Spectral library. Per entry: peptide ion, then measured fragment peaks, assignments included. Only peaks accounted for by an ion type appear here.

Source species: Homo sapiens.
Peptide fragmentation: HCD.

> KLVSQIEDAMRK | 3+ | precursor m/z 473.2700
101.07 (10) (imm Q)
102.06 (28) (imm E)
104.05 (7) (imm M)
129.10 (100) (y1-H2O)
130.09 (9) (y1-NH3)
147.11 (14) (y1)
225.16 (7) (b2-NH3)
253.15 (11) (y4 2+)
303.21 (6) (y2)
310.66 (9) (y5 2+)
315.16 (7) (VSQ internal)
324.23 (5) (b3-NH3)
341.25 (9) (b3)
366.18 (9) (y6-H2O 2+)
375.18 (5) (y6 2+)
417.22 (6) (y3-NH3)
434.25 (9) (y3)
467.59 (6) (precursor-NH3 3+)
505.29 (28) (y4)
539.32 (10) (b5-NH3)
588.81 (23) (y10 2+)
603.28 (20) (y5-NH3)
620.32 (52) (y5)
645.35 (10) (y11 2+)
652.39 (5) (b6-NH3)
669.43 (12) (b6)
731.35 (14) (y6-H2O)
749.36 (48) (y6)
862.44 (15) (y7)
Confidence: near certain, 99%

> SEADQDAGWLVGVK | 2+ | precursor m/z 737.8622
101.07 (35) (imm Q)
102.06 (39) (imm E)
129.10 (73) (y1-H2O)
130.09 (28) (y1-NH3)
147.11 (44) (y1)
159.09 (51) (imm W)
189.09 (72) (a2)
199.07 (20) (b2-H2O)
217.08 (100) (b2)
244.09 (58) (DAG internal)
288.12 (20) (b3)
303.20 (72) (y3)
359.12 (5) (DQD internal)
402.27 (21) (y4)
403.14 (6) (b4)
430.17 (22) (DAGW internal)
515.36 (13) (y5)
701.43 (7) (y6)
758.45 (29) (y7)
829.49 (15) (y8)
944.51 (24) (y9)
1055.54 (6) (y10-NH3)
1187.59 (15) (y11)
Confidence: near certain, 99%